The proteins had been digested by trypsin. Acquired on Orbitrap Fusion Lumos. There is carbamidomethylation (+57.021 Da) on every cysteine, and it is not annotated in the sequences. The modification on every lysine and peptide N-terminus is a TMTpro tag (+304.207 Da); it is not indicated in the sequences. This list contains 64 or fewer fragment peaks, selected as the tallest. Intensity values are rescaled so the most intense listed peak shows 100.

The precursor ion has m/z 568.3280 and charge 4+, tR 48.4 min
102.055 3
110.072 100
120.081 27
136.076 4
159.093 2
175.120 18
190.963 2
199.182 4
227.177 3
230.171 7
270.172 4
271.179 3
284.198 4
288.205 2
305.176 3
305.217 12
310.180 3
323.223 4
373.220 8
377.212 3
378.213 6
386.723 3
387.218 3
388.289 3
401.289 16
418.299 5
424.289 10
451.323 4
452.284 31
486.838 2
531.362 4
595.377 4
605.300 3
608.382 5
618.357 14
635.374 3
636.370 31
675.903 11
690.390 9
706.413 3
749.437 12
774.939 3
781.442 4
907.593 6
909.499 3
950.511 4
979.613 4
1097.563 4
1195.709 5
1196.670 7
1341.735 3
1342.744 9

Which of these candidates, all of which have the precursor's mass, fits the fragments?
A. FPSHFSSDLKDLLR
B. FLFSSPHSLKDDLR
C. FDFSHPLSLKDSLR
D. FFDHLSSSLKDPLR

Answer: A, FPSHFSSDLKDLLR.

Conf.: high, 99%
Peak assignments: 110.07 imm. H, 452.28 b1, 636.37 b3, 120.08 imm. F, 175.12 y1, 401.29 y3, 618.36 b3-H2O, 749.44 y10²⁺, 305.22 cleaved tag, 675.90 y9²⁺, 424.29 a1, 378.21 b4-H2O²⁺, 608.38 a3, 199.18 internal LL-CO, 531.36 y6²⁺, 387.22 b4²⁺, 605.30 b8²⁺, 227.18 internal LL, 271.18 y2-NH3, 288.21 y2